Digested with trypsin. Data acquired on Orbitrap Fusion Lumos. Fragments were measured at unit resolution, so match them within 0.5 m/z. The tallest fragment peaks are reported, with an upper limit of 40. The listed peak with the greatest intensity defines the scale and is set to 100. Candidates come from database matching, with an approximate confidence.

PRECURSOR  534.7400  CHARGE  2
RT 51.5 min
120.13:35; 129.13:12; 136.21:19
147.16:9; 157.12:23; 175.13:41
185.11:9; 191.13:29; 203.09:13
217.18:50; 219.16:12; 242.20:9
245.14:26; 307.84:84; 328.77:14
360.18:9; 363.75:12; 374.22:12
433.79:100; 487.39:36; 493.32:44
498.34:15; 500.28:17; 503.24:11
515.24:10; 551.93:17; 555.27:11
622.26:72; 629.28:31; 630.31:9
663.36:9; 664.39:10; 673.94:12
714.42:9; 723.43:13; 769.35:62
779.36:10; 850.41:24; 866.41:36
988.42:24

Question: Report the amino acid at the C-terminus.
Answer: Residue: arginine (R).

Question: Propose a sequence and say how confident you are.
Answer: SDPFEGFNR [99%]

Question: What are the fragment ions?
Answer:
* 120.13 = imm. F
* 157.12 = y1-18
* 175.13 = y1
* 185.11 = b2-18
* 203.09 = b2
* 433.79 = y7(2+)
* 493.32 = y4
* 622.26 = y5
* 769.35 = y6
* 866.41 = y7